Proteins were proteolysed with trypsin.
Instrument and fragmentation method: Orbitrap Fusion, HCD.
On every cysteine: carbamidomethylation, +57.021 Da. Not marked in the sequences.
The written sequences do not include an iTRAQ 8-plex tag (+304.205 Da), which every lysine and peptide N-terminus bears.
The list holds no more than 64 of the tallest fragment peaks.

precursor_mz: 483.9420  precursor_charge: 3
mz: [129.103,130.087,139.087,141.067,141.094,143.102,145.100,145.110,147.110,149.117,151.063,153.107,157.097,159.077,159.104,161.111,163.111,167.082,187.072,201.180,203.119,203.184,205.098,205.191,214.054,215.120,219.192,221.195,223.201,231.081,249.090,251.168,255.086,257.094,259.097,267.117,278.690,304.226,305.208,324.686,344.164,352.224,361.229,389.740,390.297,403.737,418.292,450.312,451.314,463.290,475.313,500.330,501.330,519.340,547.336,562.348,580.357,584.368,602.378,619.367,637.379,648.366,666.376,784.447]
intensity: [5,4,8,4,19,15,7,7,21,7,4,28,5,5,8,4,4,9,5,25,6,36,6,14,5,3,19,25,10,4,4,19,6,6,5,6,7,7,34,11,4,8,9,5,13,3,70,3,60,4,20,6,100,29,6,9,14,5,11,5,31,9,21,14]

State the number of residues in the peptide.
Residue count: 7.

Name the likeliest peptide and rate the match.
LTM[+15.9949]FGEK (prob. 99%)

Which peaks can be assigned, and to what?
451.314: y1, 580.357: y2, 637.379: y3, 784.447: y4, 418.292: b1, 519.340: b2, 666.376: b3, 562.348: y2-H2O, 619.367: y3-H2O, 501.330: b2-H2O, 602.378: b3-CH4SO, 648.366: b3-H2O, 390.297: a1, 159.077: internal-GE-CO, 187.072: internal-GE, 205.098: internal-FG, 231.081: internal-TM[+15.9949]-H2O, 249.090: internal-TM[+15.9949]

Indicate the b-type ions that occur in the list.
b1, b2 and b3.

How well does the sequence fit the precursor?
Error -8.1 ppm vs. calculated m/z 483.9459.